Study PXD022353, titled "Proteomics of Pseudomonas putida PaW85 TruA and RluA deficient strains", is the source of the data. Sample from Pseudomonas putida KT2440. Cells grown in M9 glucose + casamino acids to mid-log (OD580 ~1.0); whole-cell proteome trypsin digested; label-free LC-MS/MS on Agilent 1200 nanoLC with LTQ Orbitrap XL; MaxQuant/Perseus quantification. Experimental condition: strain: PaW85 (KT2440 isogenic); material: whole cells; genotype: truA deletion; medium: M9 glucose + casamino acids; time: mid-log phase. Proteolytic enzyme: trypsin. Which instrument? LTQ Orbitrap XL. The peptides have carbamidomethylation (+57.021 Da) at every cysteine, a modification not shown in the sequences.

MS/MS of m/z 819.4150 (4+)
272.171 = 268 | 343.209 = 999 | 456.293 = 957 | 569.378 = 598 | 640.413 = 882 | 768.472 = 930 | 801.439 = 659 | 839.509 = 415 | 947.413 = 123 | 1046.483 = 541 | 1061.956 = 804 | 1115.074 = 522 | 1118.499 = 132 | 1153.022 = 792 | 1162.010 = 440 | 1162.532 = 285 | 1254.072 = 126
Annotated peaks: 272.171 [y(2) +PR], 343.209 [y(3) +A], 456.293 [y(4) +L], 569.378 [y(5) +L], 640.413 [y(6) +A], 768.472 [y(7) +Q], 839.509 [y(8) +A], 1115.074 [y(21)^2+], 947.413 [b(8)], 1046.483 [b(9) +V], 1061.956 [b(19)^2+], 1118.499 [b(20)^2+ +I], 1162.010 [b(21)^2+ +S], 1254.072 [b(23)^2+ +LA], 1153.022 [b(21)-18^2+]
Best match: SRNEPFESVPMANDHPDQAISLAQALLAPR, 0.90
Elemental formula: C141H224N42O46S
Monoisotopic mass: 3273.6201 Da
Mass error: +3.3 ppm
Explained intensity: 90%
Cleavages seen: 12 of 29
Species: Pseudomonas putida